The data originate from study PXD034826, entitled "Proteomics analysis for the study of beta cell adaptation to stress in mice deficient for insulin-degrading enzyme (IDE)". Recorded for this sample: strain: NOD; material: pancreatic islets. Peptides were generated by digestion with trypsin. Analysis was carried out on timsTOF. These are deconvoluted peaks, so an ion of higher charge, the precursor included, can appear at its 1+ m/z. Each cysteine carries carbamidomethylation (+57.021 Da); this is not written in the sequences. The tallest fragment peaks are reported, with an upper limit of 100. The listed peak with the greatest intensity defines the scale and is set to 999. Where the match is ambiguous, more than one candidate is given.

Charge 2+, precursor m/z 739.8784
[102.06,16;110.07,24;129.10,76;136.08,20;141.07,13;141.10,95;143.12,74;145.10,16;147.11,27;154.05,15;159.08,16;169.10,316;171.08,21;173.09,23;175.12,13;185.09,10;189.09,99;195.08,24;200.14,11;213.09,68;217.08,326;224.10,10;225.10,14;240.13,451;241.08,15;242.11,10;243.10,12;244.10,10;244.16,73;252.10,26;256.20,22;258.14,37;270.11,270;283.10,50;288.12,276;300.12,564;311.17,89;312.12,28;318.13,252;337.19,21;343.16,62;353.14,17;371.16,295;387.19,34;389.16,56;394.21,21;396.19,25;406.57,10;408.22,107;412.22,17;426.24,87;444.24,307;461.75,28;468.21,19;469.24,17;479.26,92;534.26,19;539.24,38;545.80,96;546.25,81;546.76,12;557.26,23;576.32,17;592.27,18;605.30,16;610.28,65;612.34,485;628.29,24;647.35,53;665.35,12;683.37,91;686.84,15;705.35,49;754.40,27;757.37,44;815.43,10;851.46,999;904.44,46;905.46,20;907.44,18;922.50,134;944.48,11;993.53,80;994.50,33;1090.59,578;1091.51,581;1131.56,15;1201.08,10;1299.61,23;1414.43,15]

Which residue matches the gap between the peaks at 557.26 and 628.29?
It works out to 71.03, which fits alanine (A) (residue mass 71.04).

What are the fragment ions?
- y1, 147.11
- y4, 444.24
- y6, 612.34
- y7, 683.37
- y8, 754.40
- y9, 851.46
- y9^2+, 426.24
- y10, 922.50
- y10^2+, 461.75
- y11, 993.53
- y12, 1090.59
- y12^2+, 545.80
- b2, 217.08
- b3, 318.13
- b4, 389.16
- b6, 557.26
- b7, 628.29
- y1-H2O, 129.10
- y2-H2O, 258.14
- b3-H2O, 300.12
- b4-H2O, 371.16
- b5-H2O, 468.21
- b6-H2O, 539.24
- b7-H2O, 610.28
- a2, 189.09
- int(AP-CO), 141.10
- int(TA-CO), 145.10
- int(AP), 169.10
- int(TA), 173.09
- int(APA), 240.13
- int(APAA), 311.17
- int(PAAP), 337.19
- int(PAAPA), 408.22
- int(PAAPAA), 479.26
- Imm-E, 102.06

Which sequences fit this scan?
- SETAPAAPAAPAPAEK, very high

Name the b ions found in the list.
b2, b3, b4, b6 and b7.

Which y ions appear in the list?
y1, y4, y6, y7, y8, y9, y10, y11 and y12.

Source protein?
Histone H1.4 (H1-4, P43274), residues 2 to 17.